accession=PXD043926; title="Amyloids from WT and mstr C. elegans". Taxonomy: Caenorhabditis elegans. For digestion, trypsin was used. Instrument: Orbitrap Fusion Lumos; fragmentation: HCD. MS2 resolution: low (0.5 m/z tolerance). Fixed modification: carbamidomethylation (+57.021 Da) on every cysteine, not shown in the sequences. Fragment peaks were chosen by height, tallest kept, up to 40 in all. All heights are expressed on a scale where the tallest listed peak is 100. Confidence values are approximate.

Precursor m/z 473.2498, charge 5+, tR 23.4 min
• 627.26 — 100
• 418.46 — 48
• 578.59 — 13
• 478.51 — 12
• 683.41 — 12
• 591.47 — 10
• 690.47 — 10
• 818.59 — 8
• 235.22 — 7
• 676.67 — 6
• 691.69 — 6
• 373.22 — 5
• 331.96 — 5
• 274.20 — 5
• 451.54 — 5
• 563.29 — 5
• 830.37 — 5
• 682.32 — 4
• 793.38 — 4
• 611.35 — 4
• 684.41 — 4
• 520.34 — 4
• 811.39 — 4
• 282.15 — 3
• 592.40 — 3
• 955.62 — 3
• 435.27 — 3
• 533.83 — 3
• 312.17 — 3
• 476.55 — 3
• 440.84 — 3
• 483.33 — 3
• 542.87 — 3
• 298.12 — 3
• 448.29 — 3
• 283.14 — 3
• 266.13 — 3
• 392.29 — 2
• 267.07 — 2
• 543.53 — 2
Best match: EAEAKGDFYVPAEHKVAFVVR
Match confidence: 99%
Mods: none
Calculated monoisotopic mass: 2361.2117 Da
Precursor error: +0.4 ppm
Share of listed intensity explained: 73%
Backbone bonds with an ion: 9 of 20
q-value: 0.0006
Protein: Large ribosomal subunit protein uL30 (rpl-7, O01802)
Location: 70-90
Residues whose order the peaks leave open: E1-V10, F18-V19, V20-R21
Fragment matches: 274.20 (y2) | 520.34 (y4) | 591.47 (y5) | 690.47 (y6) | 818.59 (y7) | 955.62 (y8) | 478.51 (y8++) | 542.87 (y9++) | 578.59 (y10++) | 627.26 (y11++) | 418.46 (y11+++) | 312.17 (b3-H2O) | 683.41 (b7-H2O) | 830.37 (b8-H2O) | 592.40 (y5 iso1) | 684.41 (b7-H2O iso1)